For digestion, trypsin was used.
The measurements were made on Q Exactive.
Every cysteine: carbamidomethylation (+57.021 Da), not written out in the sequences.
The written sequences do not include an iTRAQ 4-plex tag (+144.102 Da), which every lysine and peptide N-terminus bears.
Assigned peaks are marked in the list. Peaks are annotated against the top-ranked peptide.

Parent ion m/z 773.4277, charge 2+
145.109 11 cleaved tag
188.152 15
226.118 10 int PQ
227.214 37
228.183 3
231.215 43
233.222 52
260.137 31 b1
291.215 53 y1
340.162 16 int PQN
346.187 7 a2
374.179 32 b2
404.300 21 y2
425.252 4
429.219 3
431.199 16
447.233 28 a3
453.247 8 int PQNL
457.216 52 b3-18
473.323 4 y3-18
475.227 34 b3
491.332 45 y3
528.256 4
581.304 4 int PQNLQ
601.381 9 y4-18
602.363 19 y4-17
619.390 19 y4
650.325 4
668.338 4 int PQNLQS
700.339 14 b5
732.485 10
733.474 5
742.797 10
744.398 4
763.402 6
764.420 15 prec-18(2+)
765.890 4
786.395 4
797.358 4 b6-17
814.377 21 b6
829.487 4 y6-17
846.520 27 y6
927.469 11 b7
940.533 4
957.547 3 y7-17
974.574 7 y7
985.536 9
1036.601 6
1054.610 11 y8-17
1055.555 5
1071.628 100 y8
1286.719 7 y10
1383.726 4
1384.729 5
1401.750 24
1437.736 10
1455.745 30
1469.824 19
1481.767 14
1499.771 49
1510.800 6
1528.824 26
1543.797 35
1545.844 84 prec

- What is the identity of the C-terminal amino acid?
  It is lysine (K).

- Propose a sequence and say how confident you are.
  DNTPQNLQSLK, high, 99%

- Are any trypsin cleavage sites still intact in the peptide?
  It has none.

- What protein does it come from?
  Thioredoxin (resA_2, A0A1D3FN12), residues 30 to 40; it is shared, with other genes numbering 1.